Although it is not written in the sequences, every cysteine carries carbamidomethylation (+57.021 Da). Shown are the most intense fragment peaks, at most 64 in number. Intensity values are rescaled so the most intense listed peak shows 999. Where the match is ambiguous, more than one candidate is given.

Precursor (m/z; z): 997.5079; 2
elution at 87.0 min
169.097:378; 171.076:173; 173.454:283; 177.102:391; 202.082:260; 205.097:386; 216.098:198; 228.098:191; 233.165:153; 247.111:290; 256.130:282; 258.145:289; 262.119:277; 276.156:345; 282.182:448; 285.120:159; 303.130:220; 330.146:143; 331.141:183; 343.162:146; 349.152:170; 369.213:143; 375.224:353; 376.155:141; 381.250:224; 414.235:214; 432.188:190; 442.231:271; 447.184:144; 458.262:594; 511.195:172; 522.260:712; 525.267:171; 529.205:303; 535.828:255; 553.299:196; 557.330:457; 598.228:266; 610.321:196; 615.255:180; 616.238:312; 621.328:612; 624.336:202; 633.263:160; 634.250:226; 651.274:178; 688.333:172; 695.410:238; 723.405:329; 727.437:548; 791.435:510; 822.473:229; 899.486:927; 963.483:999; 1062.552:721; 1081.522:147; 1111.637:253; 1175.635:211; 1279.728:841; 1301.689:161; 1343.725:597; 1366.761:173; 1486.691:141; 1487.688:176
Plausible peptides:
#1 GFGSTNSPAIVGDGIVM[Oxidation]VEK (0.90)
Modified residues: oxidation on M17
Mass error: +9.3 ppm
Matched intensity: 68%
Cleavages seen: 12 of 19
Organism: Fusobacterium nucleatum
Precursor neutral mass: 1993.001 Da
Order not fixed by the main ion series: G1-F2, T5-S7, P8-A9, G12-D13, G14-I15, E19-K20
Identified fragments: 276.16: y2+; 375.22: y3+; 522.26: y4+; 621.33: y5+; 791.44: y7+; 963.48: y9+; 1062.55: y10+; 1175.64: y11+; 1343.73: y13+; 205.10: b2+; 262.12: b3+; 349.15: b4+; 651.27: b7+; 258.15: y2-H2O+; 458.26: y4-CH4SO+; 557.33: y5-CH4SO+; 727.44: y7-CH4SO+; 899.49: y9-CH4SO+; 1111.64: y11-CH4SO+; 1279.73: y13-CH4SO+; 1366.76: y14-CH4SO+; 331.14: b4-H2O+; 432.19: b5-H2O+; 633.26: b7-H2O+; 634.25: b7-NH3+; 177.10: a2+; 256.13: SPA internal; 282.18: PAI internal; 285.12: STN-H2O internal; 303.13: STN internal; 343.16: GDGI internal; 369.21: SPAI internal; 376.16: M[Oxidation]VE internal; 381.25: PAIV internal; 553.30: PAIVGD internal

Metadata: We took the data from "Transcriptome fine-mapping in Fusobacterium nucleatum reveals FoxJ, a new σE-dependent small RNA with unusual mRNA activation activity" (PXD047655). Sampled organism(s): Fusobacterium nucleatum subsp. nucleatum ATCC 23726. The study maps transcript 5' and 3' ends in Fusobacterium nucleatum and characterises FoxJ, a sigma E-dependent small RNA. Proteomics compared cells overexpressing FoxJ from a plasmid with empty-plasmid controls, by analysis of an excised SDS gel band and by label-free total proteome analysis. Sample details: strain: ATCC 23726; material: cells; genome: NZ_CP028109.1. Digest: trypsin. Mass spectrometer Orbitrap Fusion, fragmentation HCD.